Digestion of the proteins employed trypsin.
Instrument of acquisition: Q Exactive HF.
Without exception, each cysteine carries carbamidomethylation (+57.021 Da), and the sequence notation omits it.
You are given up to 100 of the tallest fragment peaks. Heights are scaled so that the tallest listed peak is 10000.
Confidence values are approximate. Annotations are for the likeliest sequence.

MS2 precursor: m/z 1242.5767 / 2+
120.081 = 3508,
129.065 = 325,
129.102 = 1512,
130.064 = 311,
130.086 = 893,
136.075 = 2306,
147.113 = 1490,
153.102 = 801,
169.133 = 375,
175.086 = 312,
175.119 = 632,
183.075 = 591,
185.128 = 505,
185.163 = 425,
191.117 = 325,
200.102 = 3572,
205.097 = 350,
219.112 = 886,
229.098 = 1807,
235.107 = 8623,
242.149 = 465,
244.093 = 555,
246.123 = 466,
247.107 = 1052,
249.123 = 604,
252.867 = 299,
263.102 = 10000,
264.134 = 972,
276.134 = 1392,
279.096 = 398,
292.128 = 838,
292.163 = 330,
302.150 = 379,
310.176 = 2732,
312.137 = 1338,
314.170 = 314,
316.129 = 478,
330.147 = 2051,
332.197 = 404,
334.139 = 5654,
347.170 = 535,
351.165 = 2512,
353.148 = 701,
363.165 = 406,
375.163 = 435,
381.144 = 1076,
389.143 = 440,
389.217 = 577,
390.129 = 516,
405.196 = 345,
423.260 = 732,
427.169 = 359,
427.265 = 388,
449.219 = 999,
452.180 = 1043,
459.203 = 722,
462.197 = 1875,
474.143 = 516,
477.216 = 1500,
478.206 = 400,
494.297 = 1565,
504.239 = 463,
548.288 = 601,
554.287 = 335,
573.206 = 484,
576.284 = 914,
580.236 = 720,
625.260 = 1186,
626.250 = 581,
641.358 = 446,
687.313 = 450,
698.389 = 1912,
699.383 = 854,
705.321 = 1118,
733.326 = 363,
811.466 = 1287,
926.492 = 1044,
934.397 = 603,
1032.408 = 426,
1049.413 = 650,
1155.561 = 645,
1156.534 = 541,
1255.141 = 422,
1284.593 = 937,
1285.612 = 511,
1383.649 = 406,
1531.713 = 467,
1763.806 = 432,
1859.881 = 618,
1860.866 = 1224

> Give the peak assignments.
147.113 y1
310.176 y2
423.260 y3
494.297 y4
641.358 y5
698.389 y6
811.466 y7
926.492 y8
1155.561 y10
1859.881 y16
263.102 b2
334.139 b3
462.197 b4
625.260 b5
129.102 y1-H2O
130.086 y1-NH3
292.163 y2-H2O
316.129 b3-H2O
235.107 a2
185.128 internal-AI
191.117 internal-FA-CO
200.102 internal-AQ
205.097 internal-GF
219.112 internal-FA
229.098 internal-PM
244.093 internal-EN
249.123 internal-TF
264.134 internal-QY-CO
276.134 internal-GFA
292.128 internal-QY
312.137 internal-PMT-H2O
330.147 internal-PMT
332.197 internal-FAI
347.170 internal-FAQ
363.165 internal-AQY
389.217 internal-IGFA
474.143 internal-ENDD
477.216 internal-PMTF
576.284 internal-PMTFV
705.321 internal-PMTFVE
120.081 imm(F)
136.075 imm(Y)

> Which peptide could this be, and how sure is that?
DFAQYPMTFVENDDIGFAIYK, near certain, 99%

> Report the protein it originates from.
2',3'-cyclic-nucleotide 2'-phosphodiesterase/3'-nucleotidase (cpdB, B4F2Y1, Proteus mirabilis), residues 624 to 644.

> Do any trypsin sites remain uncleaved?
Zero.

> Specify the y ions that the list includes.
y1, y2, y3, y4, y5, y6, y7, y8, y10 and y16.